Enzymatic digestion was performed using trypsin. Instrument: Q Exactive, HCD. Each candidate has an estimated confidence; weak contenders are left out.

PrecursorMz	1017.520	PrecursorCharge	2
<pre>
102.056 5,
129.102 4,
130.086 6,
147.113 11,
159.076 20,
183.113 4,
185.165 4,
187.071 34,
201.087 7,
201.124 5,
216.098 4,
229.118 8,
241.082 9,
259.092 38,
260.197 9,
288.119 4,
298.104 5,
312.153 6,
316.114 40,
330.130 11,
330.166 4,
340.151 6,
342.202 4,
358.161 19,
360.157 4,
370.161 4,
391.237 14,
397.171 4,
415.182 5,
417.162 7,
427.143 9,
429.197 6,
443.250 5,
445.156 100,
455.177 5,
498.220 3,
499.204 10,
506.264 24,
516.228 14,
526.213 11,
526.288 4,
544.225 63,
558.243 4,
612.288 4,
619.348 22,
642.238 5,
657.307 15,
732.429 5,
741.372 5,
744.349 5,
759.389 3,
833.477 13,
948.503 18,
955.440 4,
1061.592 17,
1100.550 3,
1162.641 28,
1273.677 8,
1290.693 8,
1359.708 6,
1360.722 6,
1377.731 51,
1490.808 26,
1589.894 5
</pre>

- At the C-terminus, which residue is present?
  K, that is, lysine.

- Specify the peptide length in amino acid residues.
  Length: 18 residues.

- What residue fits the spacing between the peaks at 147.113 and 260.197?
  The observed gap, 113.084, agrees with the residue mass of leucine or isoleucine (L/I), 113.084.

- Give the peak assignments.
  102.056: immonium E
129.102: y1-H2O
130.086: y1-NH3
147.113: y1
159.076: a2
183.113: internal-IS-H2O
187.071: b2
201.087: internal-AE
201.124: internal-IS
216.098: internal-SQ
229.118: internal-EV
241.082: internal-EE-H2O
259.092: internal-EE
260.197: y2
288.119: a3
298.104: b3-H2O
312.153: internal-TID-H2O
316.114: b3
330.130: internal-AEE
330.166: internal-TID
340.151: internal-EEV-H2O
342.202: internal-EVI
358.161: internal-EEV
360.157: internal-IDM
391.237: y3
417.162: a4
427.143: b4-H2O
429.197: internal-AEEV
443.250: internal-IDTI
445.156: b4
506.264: y4
516.228: a5
526.213: b5-H2O
544.225: b5
619.348: y5
657.307: b6
732.429: y6
833.477: y7
948.503: y8
955.440: b9-H2O
1061.592: y9
1162.641: y10
1273.677: y11-NH3
1290.693: y11
1359.708: y12-H2O
1360.722: y12-H2O isotope
1377.731: y12
1490.808: y13
1589.894: y14

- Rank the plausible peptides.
  DAEEVISQTIDTIIDMIK (confidence 99%)

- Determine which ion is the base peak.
  The identity of the m/z 445.156 peak is b4: the first 4 residues (DAEE), charge 1+.